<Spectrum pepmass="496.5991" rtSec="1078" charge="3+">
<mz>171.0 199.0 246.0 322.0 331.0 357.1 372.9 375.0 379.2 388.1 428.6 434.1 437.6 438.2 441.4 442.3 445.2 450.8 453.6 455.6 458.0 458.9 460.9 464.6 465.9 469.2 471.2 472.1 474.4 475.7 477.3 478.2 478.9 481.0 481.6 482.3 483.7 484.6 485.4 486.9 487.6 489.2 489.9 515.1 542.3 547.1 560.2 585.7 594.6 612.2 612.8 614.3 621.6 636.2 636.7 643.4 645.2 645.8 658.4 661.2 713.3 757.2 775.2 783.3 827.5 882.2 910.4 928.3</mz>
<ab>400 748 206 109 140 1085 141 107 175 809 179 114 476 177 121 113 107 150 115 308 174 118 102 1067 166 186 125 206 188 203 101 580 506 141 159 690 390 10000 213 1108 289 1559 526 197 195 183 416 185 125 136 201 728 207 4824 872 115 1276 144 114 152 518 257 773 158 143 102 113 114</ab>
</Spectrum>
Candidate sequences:
  VVTSQVVNTANEAR (99%)
Elemental formula: C61H106N20O23
Share of listed intensity explained: 47%
Backbone bonds with an ion: 7 of 13
Protein: Inter-alpha-trypsin inhibitor heavy chain H1 (ITIH1, P19827)
Protein positions: 70-83
Observed mass: 1486.775 Da
Cleavage: one end was not made by the enzyme
Stretches of unproven order: T3-Q5, N8-T9, N11-E12, A13-R14
What each peak is: y2 = 246.0 | y4 = 489.2 | y5 = 560.2 | y7 = 775.2 | y7^2 = 388.1 | y8^2 = 437.6 | y9^2 = 486.9 | y12^2 = 645.2 | b2 = 199.0 | b6 = 614.3 | b7 = 713.3 | b9^2 = 464.6 | b12^2 = 621.6 | y4-NH3 = 472.1 | y9-H2O^2 = 478.2 | y12-H2O^2 = 636.2 | b12-H2O^2 = 612.8 | a2 = 171.0 | b7^2 or y3-H2O = 357.1

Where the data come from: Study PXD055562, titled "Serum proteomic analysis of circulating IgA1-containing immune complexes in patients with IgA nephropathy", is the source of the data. Sample origin: Homo sapiens. Sample conditions: material: blood serum; extract: monomeric IgA1 fraction. The protease here was trypsin. The experiment used LTQ Orbitrap Velos as its mass spectrometer. Low-resolution MS/MS; allow 0.5 m/z on fragment masses.